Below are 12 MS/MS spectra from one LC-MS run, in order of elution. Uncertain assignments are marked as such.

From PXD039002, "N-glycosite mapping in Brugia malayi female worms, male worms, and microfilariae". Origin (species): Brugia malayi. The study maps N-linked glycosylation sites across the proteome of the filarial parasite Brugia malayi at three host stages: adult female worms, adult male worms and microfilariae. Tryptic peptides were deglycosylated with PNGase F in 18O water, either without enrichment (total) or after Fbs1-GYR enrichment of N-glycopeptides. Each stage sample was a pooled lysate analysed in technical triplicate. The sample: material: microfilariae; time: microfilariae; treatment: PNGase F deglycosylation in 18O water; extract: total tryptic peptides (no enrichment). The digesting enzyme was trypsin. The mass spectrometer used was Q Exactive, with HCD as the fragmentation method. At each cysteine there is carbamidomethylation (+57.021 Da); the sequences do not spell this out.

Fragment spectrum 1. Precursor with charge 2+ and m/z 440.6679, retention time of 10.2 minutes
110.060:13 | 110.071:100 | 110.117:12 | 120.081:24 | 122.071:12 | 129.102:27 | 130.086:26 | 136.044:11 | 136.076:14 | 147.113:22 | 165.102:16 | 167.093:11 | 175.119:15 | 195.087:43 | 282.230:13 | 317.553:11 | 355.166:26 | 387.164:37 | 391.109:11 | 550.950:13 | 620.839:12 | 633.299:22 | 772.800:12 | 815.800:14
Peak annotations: nothing assigned
Top candidate: no confident match
Observed mass: 879.321 Da

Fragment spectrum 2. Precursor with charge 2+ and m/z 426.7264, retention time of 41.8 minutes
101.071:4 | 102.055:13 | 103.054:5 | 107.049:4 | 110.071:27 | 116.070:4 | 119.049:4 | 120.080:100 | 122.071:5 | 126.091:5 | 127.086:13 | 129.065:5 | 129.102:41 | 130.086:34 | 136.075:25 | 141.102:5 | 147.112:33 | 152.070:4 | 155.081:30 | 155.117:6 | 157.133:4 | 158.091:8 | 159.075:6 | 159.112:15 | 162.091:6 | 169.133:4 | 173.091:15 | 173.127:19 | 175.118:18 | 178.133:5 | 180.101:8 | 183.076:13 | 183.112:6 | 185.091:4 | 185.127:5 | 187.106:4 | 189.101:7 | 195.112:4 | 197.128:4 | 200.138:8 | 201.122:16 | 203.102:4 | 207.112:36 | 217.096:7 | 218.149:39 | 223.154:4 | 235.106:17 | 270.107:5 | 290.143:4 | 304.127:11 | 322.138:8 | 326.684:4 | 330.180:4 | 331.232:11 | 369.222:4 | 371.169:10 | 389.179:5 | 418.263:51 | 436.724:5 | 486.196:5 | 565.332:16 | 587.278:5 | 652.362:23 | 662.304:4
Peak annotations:
102.06: a1
120.08: imm. F
129.10: y1-H2O
130.09: y1-NH3
147.11: y1
157.13: internal-LA-CO
159.08: internal-AS
173.09: a2
183.08: b2-H2O
185.13: internal-LA
200.14: y2-H2O
201.12: y2-NH3
207.11: internal-SF-CO
217.10: internal-SF-H2O
218.15: y2
235.11: internal-SF
270.11: b3-H2O
304.13: internal-SFS-H2O
322.14: internal-SFS
326.68: y6 2+
331.23: y3
418.26: y4
565.33: y5
652.36: y6
Top candidate: EASFSLAK (confidence 0.95)
Monoisotopic mass: 851.4389 Da
Matched intensity: 62%
Protein: BMA-VHA-14 (bma-vha-14, A0A0K0IZD9)
Location: 66-73
Taxon: Brugia malayi
Observed mass: 851.438 Da

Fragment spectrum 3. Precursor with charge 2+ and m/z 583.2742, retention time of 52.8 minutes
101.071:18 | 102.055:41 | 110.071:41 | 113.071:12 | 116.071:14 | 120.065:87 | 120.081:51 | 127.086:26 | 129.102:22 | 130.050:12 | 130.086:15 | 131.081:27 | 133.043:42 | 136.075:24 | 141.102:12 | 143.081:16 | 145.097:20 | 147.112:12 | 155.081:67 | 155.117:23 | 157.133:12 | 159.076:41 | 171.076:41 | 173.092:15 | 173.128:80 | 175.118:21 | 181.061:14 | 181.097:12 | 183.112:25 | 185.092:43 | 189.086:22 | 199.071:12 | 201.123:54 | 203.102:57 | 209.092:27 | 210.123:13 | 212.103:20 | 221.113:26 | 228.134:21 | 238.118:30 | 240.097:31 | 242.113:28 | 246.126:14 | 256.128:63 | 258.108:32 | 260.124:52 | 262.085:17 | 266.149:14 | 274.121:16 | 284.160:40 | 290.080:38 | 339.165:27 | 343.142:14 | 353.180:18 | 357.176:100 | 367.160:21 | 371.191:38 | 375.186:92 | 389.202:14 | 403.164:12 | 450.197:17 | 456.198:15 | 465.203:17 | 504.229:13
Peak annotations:
102.06: y1-H2O
120.07: y1
133.04: imm. C(cam)
173.13: a2
183.11: b2-H2O
201.12: b2
203.10: y2-H2O
221.11: y2
238.12: internal-PGT-H2O
256.13: internal-PGT
260.12: y3-H2O
284.16: b3-H2O
357.18: y4-H2O
371.19: b4-H2O
375.19: y4
389.20: b4
403.16: internal-LCE
504.23: y5
Top candidate: ISTSLCEPGTT (confidence 0.90)
Monoisotopic mass: 1164.5333 Da
Matched intensity: 45%
Observed mass: 1164.534 Da

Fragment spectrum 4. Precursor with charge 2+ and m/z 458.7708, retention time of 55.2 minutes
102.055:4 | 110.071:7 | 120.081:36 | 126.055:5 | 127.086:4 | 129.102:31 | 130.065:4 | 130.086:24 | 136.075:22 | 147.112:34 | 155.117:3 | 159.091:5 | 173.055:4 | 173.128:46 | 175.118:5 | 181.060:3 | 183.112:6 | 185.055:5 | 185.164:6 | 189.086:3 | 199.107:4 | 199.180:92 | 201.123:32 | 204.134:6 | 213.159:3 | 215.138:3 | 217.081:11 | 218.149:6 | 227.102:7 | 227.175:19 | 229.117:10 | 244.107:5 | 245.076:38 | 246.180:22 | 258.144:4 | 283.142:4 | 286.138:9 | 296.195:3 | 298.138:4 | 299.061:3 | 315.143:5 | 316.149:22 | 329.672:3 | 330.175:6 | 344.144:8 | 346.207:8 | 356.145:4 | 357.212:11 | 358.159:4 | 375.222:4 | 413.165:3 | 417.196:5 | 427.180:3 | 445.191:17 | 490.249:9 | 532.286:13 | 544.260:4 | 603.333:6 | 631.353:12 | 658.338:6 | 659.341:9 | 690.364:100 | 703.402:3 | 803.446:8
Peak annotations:
102.06: imm. E
129.10: y1-H2O
130.09: y1-NH3
147.11: y1
173.13: internal-IS-CO
183.11: internal-IS-H2O
199.18: a2
201.12: internal-IS
217.08: internal-DE-CO
227.18: b2
229.12: internal-ID
245.08: internal-DE
246.18: y2
296.20: b3-H2O
298.14: internal-SID-H2O
316.15: internal-SID
344.14: internal-DEV
357.21: y3-H2O
358.16: internal-IDE
375.22: y3
445.19: internal-SIDE
490.25: y4
603.33: y5
690.36: y6
803.45: y7
Top candidate: LISIDEVK (confidence 0.99)
Monoisotopic mass: 915.5277 Da
Matched intensity: 69%
Protein: RuvB-like helicase (Bma-ruvb-1, A0A1P6BMC2)
Location: 21-28
Taxon: Brugia malayi
Observed mass: 915.527 Da
Probable second peptide in the scan: DGLVWGAAK (2+, m/z 458.75): b2 173.06, y2 218.15, b3 286.14, y4 346.21, y5 532.29, y6 631.35

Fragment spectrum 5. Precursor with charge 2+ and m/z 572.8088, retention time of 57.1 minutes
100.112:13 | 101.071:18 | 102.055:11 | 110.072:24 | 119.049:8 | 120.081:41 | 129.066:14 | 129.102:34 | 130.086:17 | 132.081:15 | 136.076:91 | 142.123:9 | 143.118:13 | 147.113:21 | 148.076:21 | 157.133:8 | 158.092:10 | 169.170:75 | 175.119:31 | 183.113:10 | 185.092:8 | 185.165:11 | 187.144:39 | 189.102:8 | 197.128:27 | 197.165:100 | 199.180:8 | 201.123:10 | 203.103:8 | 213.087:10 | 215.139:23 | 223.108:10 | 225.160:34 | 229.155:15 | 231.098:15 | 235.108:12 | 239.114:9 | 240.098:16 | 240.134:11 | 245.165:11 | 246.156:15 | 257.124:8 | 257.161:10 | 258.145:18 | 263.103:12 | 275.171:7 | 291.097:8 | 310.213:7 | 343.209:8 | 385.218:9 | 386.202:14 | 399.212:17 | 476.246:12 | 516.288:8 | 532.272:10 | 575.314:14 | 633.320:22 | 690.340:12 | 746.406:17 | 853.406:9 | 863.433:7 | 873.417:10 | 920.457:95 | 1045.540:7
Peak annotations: nothing assigned
Top candidate: not identified
Observed mass: 1143.603 Da

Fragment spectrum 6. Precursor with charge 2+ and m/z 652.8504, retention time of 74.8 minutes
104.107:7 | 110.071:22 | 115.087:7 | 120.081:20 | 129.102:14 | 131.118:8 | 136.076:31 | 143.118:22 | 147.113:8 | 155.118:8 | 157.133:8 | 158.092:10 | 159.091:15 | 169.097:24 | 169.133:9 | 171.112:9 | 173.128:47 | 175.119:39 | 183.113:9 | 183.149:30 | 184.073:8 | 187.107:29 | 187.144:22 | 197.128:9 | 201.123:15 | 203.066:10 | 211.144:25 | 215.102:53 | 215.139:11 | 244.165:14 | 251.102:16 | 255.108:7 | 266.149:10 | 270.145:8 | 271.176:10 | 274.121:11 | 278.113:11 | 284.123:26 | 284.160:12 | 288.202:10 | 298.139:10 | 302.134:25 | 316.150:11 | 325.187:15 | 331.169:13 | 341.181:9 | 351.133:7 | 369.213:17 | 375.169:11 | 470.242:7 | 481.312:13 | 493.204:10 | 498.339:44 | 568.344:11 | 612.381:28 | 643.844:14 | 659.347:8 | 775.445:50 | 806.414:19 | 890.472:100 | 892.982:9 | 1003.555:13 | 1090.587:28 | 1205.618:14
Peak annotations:
136.08: imm. Y
158.09: y1-NH3
173.13: internal-SI-CO
175.12: y1
183.11: internal-SI-H2O
183.15: internal-PL-CO
187.11: a2
201.12: internal-SI
203.07: internal-DS
211.14: internal-PL
215.10: b2
271.18: y2-NH3
278.11: internal-YN
284.12: b3-H2O
288.20: y2
298.14: internal-DSI-H2O
302.13: b3
316.15: internal-DSI
325.19: internal-NPL
375.17: internal-YNP
481.31: y4-NH3
498.34: y4
612.38: y5
643.84: prec-H2O 2+
775.45: y6
890.47: y7
1003.56: y8
1090.59: y9
1205.62: y10
Top candidate: VDSIDYNPLLR (confidence 0.90)
Monoisotopic mass: 1303.6772 Da
Matched intensity: 63%
Protein: Lipid-binding serum glycoprotein C-terminal domain-containing protein (Bm8003, A0A4E9F888)
Location: 51-61
Taxon: Brugia malayi
Observed mass: 1303.686 Da

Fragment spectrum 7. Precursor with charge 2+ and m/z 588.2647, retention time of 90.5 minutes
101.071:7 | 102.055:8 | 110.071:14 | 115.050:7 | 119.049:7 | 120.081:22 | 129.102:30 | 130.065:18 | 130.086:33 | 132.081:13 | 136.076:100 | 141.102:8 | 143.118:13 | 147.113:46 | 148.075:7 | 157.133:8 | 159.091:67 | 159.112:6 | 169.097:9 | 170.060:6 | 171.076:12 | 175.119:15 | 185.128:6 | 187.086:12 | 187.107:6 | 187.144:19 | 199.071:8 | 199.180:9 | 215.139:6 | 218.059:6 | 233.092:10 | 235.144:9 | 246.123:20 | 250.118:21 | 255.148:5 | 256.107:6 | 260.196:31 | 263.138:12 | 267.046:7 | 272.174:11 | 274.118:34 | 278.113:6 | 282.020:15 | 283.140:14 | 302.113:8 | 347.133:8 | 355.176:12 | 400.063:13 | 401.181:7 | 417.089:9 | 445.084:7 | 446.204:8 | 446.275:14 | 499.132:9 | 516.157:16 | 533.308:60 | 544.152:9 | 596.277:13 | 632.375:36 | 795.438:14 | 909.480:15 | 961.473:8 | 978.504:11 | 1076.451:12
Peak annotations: nothing assigned
Top candidate: no confident match
Observed mass: 1174.515 Da

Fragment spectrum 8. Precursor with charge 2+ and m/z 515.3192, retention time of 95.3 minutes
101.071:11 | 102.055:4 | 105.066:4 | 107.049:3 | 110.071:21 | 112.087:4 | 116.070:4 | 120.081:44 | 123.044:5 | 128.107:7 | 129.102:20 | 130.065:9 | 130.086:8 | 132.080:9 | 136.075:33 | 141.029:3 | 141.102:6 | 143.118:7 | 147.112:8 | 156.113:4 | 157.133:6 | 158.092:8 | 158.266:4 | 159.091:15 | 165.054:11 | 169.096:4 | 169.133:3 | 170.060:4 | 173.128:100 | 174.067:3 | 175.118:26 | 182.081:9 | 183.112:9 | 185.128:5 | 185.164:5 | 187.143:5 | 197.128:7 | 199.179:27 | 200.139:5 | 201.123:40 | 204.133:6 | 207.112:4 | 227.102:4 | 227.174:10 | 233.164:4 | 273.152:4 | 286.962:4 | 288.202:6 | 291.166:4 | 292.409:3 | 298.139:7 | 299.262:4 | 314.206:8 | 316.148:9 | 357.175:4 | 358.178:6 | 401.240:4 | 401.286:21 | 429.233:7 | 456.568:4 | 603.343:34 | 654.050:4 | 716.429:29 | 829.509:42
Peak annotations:
112.09: imm. R-NH3
158.09: y1-NH3
173.13: a2
175.12: y1
183.11: b2-H2O
199.18: internal-IL-CO
201.12: b2
227.17: internal-IL
288.20: y2
298.14: internal-LSD-H2O
314.21: b3
316.15: internal-LSD
401.29: y3
429.23: internal-LLSD
603.34: y5
716.43: y6
829.51: y7
Top candidate: SILLSDLLR (confidence 0.90)
Monoisotopic mass: 1028.6230 Da
Matched intensity: 52%
Observed mass: 1028.624 Da

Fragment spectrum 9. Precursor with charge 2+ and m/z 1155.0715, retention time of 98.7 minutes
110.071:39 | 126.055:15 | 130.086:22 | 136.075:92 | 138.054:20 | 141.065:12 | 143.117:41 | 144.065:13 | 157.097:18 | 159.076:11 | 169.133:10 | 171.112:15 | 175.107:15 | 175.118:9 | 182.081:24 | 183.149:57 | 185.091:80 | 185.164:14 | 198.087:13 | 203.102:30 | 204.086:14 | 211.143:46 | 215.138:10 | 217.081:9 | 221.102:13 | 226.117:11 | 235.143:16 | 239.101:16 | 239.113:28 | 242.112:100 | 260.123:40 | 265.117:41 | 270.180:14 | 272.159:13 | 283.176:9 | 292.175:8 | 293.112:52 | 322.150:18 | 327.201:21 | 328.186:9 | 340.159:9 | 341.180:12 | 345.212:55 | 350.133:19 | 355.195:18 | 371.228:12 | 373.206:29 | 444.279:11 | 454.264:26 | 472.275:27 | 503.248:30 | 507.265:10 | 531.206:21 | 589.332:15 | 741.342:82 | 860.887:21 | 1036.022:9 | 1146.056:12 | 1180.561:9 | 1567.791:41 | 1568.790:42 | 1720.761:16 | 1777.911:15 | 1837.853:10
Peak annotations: nothing assigned
Top candidate: unassigned
Observed mass: 2308.128 Da

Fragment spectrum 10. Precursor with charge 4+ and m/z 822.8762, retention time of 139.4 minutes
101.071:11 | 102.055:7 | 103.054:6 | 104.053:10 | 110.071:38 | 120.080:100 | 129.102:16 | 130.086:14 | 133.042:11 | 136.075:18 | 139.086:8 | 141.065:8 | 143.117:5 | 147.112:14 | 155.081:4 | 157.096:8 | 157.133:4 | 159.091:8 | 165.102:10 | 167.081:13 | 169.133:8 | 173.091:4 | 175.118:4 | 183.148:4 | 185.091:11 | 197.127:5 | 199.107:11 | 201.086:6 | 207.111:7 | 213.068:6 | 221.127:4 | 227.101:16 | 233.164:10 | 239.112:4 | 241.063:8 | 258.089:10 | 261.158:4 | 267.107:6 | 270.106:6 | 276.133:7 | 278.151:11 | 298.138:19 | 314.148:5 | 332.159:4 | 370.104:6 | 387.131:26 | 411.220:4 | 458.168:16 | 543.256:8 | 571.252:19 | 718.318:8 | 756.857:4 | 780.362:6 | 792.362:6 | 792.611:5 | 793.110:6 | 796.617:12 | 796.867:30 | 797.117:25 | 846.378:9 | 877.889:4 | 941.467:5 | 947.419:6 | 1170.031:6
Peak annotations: nothing assigned
Top candidate: unidentified
Observed mass: 3287.476 Da

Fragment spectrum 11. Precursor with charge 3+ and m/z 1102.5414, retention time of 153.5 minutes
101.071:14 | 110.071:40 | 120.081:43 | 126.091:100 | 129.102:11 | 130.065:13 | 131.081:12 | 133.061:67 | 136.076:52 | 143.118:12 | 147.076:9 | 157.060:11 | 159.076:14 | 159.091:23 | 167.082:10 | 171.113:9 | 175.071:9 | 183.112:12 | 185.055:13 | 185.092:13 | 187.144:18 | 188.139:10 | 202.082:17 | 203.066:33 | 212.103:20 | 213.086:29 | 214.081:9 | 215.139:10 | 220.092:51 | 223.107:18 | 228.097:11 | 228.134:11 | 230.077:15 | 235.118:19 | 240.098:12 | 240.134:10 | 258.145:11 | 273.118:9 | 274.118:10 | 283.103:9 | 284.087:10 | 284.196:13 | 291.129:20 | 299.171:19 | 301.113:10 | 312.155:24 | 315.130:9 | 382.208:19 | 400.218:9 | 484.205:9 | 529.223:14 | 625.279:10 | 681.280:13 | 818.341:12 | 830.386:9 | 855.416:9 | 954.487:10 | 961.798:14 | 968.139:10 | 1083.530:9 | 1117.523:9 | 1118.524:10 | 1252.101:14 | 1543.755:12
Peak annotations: nothing assigned
Top candidate: not identified
Observed mass: 3304.602 Da

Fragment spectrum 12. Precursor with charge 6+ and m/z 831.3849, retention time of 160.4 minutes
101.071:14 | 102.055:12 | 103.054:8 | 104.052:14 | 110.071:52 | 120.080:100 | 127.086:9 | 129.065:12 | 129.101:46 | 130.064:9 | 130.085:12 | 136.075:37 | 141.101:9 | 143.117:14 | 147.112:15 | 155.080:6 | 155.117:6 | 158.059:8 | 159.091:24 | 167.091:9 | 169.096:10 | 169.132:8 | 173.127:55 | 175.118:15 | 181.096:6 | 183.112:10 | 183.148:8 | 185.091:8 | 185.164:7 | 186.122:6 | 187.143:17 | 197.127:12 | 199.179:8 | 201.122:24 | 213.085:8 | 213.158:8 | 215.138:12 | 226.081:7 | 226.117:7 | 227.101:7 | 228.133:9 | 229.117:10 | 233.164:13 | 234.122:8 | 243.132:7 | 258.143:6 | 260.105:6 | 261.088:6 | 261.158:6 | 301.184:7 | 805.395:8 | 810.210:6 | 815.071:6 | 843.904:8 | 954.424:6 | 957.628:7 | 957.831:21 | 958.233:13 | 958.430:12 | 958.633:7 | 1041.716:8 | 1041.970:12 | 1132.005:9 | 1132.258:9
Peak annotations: nothing assigned
Top candidate: not identified
Observed mass: 4982.266 Da